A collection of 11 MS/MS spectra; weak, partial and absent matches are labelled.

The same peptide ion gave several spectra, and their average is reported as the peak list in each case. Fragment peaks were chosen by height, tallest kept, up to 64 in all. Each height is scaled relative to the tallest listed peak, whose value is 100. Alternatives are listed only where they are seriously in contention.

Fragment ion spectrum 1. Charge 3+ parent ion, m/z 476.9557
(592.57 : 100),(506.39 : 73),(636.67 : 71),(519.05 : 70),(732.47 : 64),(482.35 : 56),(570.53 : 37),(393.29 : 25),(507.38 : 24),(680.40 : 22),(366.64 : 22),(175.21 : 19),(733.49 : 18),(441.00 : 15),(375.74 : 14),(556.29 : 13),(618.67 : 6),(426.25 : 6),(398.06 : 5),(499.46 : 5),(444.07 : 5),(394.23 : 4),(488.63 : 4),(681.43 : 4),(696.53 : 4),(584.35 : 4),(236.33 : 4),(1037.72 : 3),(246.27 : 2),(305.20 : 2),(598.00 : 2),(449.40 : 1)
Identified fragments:
mz,ion
175.21,y1 +R
246.27,y2 +A
393.29,y3 +F
506.39,y4 +L
732.47,y6 +PE
366.64,y6^2+
499.46,b2 +(+229.16)-RI
398.06,b5^2+ +PTP
519.05,b7^2+ +EL
592.57,b8^2+ +F
482.35,b2-NH3
680.40,b4-NH3
394.23,y3 isotope
507.38,y4 isotope
681.43,b4-NH3 isotope
733.49,y6 isotope
Proposed peptides:
1) (+229.16)-RIPTPELFAR 0.99
Modifications: a TMT 6/10/11-plex tag on the N-terminus | Formula: C63[13C]4H110N17[15N]O16

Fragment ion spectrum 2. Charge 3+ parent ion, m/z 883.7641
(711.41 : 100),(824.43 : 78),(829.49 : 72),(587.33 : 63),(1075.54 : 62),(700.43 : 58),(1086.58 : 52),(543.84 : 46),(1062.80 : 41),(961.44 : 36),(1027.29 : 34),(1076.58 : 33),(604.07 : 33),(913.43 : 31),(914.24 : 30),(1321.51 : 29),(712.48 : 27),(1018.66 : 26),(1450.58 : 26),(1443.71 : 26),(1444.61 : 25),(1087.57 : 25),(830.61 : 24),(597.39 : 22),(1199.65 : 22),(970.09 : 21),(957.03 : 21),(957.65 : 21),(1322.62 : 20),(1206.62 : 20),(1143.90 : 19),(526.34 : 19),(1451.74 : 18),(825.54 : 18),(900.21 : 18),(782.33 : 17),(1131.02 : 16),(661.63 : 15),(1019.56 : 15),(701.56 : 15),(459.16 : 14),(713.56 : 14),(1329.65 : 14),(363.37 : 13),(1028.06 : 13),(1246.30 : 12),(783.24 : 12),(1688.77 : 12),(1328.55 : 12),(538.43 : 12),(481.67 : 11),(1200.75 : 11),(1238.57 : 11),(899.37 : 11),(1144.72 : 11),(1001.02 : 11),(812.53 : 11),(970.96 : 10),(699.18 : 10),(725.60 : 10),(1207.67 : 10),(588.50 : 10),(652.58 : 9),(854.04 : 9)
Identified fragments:
mz,ion
526.34,y4
597.39,y5 +A
711.41,y6 +N
824.43,y7 +L
961.44,y8 +H
1075.54,y10 +GG
538.43,y10^2+
1206.62,y11 +M
604.07,y11^2+
1321.51,y12 +D
661.63,y12^2+
1450.58,y13 +E
782.33,y14^2+ +I
459.16,b3 +(+229.16)-SAA
587.33,b4 +Q
700.43,b5 +L
829.49,b6 +E
957.65,b7 +Q
1086.58,b8 +E
543.84,b8^2+
1199.65,b9 +I
1328.55,b10 +E
1443.71,b11 +D
1688.77,b14 +MGG
913.43,b15^2+ +H
970.09,b16^2+ +L
1027.29,b17^2+ +N
1062.80,b18^2+ +A
1238.57,b21^2+ +YTS
812.53,b6-NH3
588.50,b4 isotope
701.56,b5 isotope
712.48,y6 isotope
825.54,y7 isotope
830.61,b6 isotope
1076.58,y10 isotope
1087.57,b8 isotope
1200.75,b9 isotope
1207.67,y11 isotope
1322.62,y12 isotope
1444.61,b11 isotope
1451.74,y13 isotope
Proposed peptides:
1) (+229.16)-SAAQLEQEIEDMGGHLNAYTSR 0.99
Modifications: a TMT 6/10/11-plex tag on the N-terminus | Formula: C108[13C]4H178N31[15N]O40S

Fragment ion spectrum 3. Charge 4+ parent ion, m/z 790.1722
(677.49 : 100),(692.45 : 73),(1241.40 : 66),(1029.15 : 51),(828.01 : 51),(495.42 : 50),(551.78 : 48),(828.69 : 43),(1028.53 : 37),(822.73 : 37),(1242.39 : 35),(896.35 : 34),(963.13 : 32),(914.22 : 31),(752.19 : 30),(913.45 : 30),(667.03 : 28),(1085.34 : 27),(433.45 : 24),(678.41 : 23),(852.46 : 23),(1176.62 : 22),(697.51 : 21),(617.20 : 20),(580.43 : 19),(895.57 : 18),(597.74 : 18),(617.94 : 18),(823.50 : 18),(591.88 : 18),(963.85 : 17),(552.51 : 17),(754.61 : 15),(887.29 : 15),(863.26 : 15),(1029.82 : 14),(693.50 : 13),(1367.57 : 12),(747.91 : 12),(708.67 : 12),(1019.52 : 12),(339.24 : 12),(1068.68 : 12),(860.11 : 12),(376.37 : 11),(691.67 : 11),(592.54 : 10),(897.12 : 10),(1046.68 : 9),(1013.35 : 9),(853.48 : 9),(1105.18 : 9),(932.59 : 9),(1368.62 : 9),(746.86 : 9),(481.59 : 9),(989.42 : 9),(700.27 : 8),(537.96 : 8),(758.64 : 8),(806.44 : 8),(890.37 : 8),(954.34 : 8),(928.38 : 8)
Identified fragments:
mz,ion
376.37,y1 +K(+229.16)
433.45,y2 +G
580.43,y3 +F
677.49,y4 +P
339.24,y4^2+
806.44,y5 +E
1068.68,y7 +YV
592.54,y8^2+ +D
863.26,y11^2+ +K(+229.16)PS
913.45,y12^2+ +T
963.13,y13^2+ +V
1028.53,y14^2+ +M
1085.34,y15^2+ +L
692.45,b4
852.46,b5 +C(+57.02)
989.42,b6 +H
495.42,b6^2+
551.78,b7^2+ +L
667.03,b9^2+ +MV
896.35,b11^2+ +TK(+229.16)
752.19,b15^3+
1176.62,b16^2+ +V
1241.40,b17^2+ +E
828.01,b17^3+
928.38,b20^3+ +PFG
954.34,y13-H2O^2+
887.29,b11-H2O^2+
678.41,y4 isotope
693.50,b4 isotope
853.48,b5 isotope
Proposed peptides:
1) (+229.16)-AYLDC(+57.02)HLMVTK(+229.16)PSDYVEPFGK(+229.16) 0.99
Modifications: a TMT 6/10/11-plex tag on the N-terminus, carbamidomethylation on C5, a TMT 6/10/11-plex tag on K11 and a TMT 6/10/11-plex tag on K21 | Formula: C136[13C]12H228N29[15N]3O39S2

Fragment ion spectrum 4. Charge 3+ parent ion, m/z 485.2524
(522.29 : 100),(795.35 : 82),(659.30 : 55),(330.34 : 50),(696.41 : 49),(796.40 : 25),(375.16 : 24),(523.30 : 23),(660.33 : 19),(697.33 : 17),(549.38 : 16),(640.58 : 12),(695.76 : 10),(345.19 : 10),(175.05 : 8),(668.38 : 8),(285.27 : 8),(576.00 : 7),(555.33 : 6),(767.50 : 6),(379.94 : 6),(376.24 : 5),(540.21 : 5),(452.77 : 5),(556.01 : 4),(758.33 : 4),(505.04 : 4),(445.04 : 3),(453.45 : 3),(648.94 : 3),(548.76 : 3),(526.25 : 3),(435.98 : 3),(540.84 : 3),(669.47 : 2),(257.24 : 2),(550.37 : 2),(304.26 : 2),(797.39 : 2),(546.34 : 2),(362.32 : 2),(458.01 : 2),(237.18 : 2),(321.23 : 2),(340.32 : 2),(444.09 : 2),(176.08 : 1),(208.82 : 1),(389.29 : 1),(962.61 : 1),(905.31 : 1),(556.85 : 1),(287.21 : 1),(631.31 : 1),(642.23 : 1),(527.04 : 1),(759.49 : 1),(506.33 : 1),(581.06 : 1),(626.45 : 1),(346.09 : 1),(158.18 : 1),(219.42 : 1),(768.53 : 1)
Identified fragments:
mz,ion
175.05,y1 +R
304.26,y2 +E
375.16,y3 +A
522.29,y4 +F
659.30,y5 +H
330.34,y5^2+
758.33,y6 +V
379.94,y6^2+
453.45,y7^2+ +F
555.33,y9^2+ +FG
345.19,b1 +(+229.16)-D
549.38,b3 +FG
696.41,b4 +F
795.35,b5 +V
540.21,b7^2+ +HF
576.00,b8^2+ +A
640.58,b9^2+ +E
668.38,a4
376.24,y3 isotope
523.30,y4 isotope
550.37,b3 isotope
660.33,y5 isotope
697.33,b4 isotope
759.49,y6 isotope
796.40,b5 isotope
Proposed peptides:
1) (+229.16)-DFGFVHFAER 0.99
Modifications: a TMT 6/10/11-plex tag on the N-terminus | Formula: C66[13C]4H97N16[15N]O17

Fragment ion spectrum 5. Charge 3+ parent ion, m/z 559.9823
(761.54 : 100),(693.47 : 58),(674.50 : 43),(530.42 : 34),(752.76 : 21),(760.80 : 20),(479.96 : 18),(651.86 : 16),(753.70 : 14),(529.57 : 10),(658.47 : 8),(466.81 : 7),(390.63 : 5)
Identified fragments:
mz,ion
674.50,y4
761.54,y5 +S
530.42,b4
693.47,b5 +Y
390.63,b6^2+ +S
651.86,b11^2+
Proposed peptides:
1) (+229.16)-ATGAYSHSQGIK(+229.16) 0.90
Modifications: a TMT 6/10/11-plex tag on the N-terminus and a TMT 6/10/11-plex tag on K12 | Formula: C68[13C]8H122N18[15N]2O22

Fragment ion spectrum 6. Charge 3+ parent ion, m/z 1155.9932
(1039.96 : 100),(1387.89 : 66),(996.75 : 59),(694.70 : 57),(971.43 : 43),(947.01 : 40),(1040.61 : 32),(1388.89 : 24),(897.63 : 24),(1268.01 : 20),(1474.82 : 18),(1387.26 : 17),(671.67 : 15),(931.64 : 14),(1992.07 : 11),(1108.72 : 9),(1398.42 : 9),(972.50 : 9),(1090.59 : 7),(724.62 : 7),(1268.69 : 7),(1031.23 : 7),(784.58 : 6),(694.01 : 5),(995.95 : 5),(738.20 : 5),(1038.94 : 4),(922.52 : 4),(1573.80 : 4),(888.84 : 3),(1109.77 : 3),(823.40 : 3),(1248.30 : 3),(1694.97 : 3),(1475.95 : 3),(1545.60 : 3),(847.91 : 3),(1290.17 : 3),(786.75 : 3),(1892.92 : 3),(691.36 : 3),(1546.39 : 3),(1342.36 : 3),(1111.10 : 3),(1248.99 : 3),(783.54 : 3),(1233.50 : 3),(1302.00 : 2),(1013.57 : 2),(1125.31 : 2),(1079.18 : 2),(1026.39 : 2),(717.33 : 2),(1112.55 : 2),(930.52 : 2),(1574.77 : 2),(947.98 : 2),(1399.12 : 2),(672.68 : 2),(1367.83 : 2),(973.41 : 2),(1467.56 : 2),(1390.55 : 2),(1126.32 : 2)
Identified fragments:
mz,ion
671.67,y4
784.58,y5 +L
931.64,y6 +F
1387.89,y10
694.70,y10^2+
1474.82,y11 +S
1248.30,y21^2+
1390.55,y24^2+ +GQV
971.43,b7
1367.83,b11
1694.97,b14 +VVE
847.91,b14^2+
897.63,b15^2+ +V
1892.92,b16 +V
947.01,b16^2+
1992.07,b17 +V
996.75,b17^2+
1039.96,b18^2+ +S
1268.01,b22^2+
1398.42,b24^2+ +FL
1031.23,b18-H2O^2+
672.68,y4 isotope
972.50,b7 isotope
1388.89,y10 isotope
1475.95,y11 isotope
Proposed peptides:
1) (+229.16)-TLNEGQVPPSDVVEVVVSPPYVFLPVVK(+229.16) 0.90
Modifications: a TMT 6/10/11-plex tag on the N-terminus and a TMT 6/10/11-plex tag on K28 | Formula: C157[13C]8H263N33[15N]2O45

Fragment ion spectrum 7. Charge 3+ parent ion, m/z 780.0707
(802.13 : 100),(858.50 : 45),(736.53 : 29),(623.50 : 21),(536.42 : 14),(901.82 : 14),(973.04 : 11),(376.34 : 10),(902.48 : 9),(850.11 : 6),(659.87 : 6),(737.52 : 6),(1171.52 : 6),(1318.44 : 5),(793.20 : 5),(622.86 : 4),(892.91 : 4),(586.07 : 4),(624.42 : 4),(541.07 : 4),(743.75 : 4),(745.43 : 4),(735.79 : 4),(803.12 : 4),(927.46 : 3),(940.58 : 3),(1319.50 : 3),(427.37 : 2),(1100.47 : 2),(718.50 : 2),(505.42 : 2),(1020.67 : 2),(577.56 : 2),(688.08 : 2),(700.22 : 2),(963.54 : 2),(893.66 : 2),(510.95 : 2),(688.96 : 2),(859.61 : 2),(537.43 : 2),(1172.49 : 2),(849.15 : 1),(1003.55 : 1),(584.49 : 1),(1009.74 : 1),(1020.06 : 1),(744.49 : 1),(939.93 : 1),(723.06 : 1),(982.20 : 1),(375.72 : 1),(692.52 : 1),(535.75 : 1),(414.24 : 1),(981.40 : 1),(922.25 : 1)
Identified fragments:
mz,ion
376.34,y1 +K(+229.16)
536.42,y2 +C(+57.02)
623.50,y3 +S
940.58,b6
1100.47,b7 +C(+57.02)
1171.52,b8 +A
659.87,b9^2+ +F
745.43,b11^2+ +GN
802.13,b12^2+ +I
858.50,b13^2+ +L
901.82,b14^2+ +S
718.50,y4-H2O
892.91,b14-H2O^2+
973.04,b15-H2O^2+
736.53,y4 or b11-H2O^2+
537.43,y2 isotope
624.42,y3 isotope
1172.49,b8 isotope
Proposed peptides:
1) (+229.16)-ALYDTFC(+57.02)AFGNILSC(+57.02)K(+229.16) 0.99
Modifications: a TMT 6/10/11-plex tag on the N-terminus, carbamidomethylation on C7, carbamidomethylation on C15 and a TMT 6/10/11-plex tag on K16 | Formula: C100[13C]8H166N22[15N]2O29S2

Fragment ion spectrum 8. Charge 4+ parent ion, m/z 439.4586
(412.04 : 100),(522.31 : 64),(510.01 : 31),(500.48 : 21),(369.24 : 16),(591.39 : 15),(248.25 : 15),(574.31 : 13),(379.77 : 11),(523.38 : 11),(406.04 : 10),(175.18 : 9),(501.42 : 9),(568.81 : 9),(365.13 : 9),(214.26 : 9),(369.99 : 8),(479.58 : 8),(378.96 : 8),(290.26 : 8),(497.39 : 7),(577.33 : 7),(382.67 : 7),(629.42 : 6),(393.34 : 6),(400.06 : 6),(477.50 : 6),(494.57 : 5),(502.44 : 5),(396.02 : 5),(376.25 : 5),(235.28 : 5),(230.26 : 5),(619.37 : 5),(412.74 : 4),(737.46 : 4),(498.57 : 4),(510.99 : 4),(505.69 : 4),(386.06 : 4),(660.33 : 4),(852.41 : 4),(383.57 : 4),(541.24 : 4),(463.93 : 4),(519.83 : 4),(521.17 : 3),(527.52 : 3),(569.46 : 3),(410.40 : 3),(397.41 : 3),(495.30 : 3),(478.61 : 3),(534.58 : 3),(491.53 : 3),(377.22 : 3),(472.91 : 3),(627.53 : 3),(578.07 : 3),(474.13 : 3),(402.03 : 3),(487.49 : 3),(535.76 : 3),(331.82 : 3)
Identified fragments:
mz,ion
175.18,y1 +R
290.26,y2 +D
214.26,y3^2+ +H
574.31,y4 +F
737.46,y5 +Y
369.24,y5^2+
852.41,y6 +D
500.48,y7^2+ +F
568.81,y8^2+ +H
379.77,y8^3+
412.04,y9^3+ +P
393.34,b1 +(+229.16)-Y
522.31,b2 +E
619.37,b3 +P
510.01,b6^2+ +HFD
591.39,a3 or b7^2+
523.38,b2 isotope
Proposed peptides:
1) (+229.16)-YEPHFDYFHDR 0.99
Modifications: a TMT 6/10/11-plex tag on the N-terminus | Formula: C80[13C]4H108N19[15N]O22

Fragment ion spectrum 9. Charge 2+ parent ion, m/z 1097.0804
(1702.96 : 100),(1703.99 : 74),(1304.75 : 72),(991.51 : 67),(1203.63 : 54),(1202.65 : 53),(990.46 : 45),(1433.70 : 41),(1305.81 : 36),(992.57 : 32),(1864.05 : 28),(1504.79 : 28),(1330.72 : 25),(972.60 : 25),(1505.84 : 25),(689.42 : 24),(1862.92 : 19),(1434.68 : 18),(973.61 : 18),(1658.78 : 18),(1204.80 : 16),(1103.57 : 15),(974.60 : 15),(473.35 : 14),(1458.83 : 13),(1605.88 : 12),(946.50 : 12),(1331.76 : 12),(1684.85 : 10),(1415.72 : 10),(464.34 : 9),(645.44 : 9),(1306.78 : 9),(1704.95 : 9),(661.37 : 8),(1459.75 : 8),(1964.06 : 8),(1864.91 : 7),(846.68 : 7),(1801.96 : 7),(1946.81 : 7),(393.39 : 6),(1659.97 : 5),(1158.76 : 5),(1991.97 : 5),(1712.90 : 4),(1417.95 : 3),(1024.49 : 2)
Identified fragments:
mz,ion
393.39,y3 +AFR
464.34,y4 +A
991.51,y9
1203.63,y11 +IV
1304.75,y12 +T
1433.70,y13 +E
1504.79,y14 +A
1605.88,y15 +T
1702.96,y16 +P
1862.92,y17 +C(+57.02)
689.42,b4
990.46,b7 +AET
1103.57,b8 +I
1202.65,b9 +V
1330.72,b10 +Q
1458.83,b11 +Q
1658.78,b13 +TV
1415.72,y13-H2O
1684.85,y16-H2O
473.35,b2-H2O
972.60,b7-H2O
1712.90,b14-NH3
661.37,a4
973.61,b7-H2O isotope
992.57,y9 isotope
1204.80,y11 isotope
1305.81,y12 isotope
1331.76,b10 isotope
1434.68,y13 isotope
1459.75,b11 isotope
1505.84,y14 isotope
1659.97,b13 isotope
1703.99,y16 isotope
Proposed peptides:
1) (+229.16)-TC(+57.02)PTAETIVQQTVAAAFR 0.99
Modifications: a TMT 6/10/11-plex tag on the N-terminus and carbamidomethylation on C2 | Formula: C92[13C]4H158N25[15N]O30S

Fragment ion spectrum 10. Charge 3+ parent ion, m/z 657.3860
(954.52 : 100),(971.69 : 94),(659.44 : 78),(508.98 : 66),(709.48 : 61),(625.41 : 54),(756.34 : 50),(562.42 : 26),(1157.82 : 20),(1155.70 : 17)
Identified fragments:
mz,ion
562.42,y5
659.44,y6 +P
508.98,y7^2+ +K(+229.16)
954.52,b7
709.48,b5-H2O
Proposed peptides:
1) (+229.16)-GEPLTVQK(+229.16)PGTQTR 0.60
2) none of these 0.40

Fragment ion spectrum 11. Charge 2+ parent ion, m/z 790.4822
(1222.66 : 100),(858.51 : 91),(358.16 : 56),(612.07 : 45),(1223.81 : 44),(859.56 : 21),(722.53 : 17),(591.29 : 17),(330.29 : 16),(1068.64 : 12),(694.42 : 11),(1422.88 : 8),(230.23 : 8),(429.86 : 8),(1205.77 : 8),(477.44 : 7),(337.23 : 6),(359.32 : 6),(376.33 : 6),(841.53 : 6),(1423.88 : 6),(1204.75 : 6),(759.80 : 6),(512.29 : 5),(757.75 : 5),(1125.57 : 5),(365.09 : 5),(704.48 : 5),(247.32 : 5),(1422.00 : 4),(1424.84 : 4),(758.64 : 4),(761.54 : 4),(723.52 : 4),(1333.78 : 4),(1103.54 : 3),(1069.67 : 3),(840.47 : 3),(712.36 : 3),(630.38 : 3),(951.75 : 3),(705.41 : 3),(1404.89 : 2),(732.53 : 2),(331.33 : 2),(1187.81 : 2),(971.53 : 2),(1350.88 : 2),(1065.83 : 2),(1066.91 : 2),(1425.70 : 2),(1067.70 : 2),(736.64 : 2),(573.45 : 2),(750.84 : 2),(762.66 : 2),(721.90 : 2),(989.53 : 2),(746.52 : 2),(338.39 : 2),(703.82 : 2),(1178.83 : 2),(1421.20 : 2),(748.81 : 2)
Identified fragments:
mz,ion
376.33,y1 +K(+229.16)
477.44,y2 +T
761.54,y5 +GIN
858.51,y6 +P
429.86,y6^2+
1068.64,y8 +PL
1125.57,y9 +G
1222.66,y10 +P
612.07,y10^2+
358.16,b1 +(+229.16)-Q
512.29,b3 +PG
722.53,b5 +PL
989.53,b8 +PGI
1103.54,b9 +N
840.47,y6-H2O
841.53,y6-NH3
1205.77,y10-NH3
1187.81,b10-NH3
330.29,a1
694.42,a5
591.29,y3 or b4-H2O
723.52,b5 isotope
762.66,y5 isotope
1069.67,y8 isotope
1223.81,y10 isotope
Proposed peptides:
1) (+229.16)-QPGPLPGINTK(+229.16) 0.99
Modifications: a TMT 6/10/11-plex tag on the N-terminus and a TMT 6/10/11-plex tag on K11 | Formula: C66[13C]8H124N16[15N]2O19

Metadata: Sample: Zea mays. The fragmentation method was CID. Expect fragment mass errors of up to 0.5 m/z.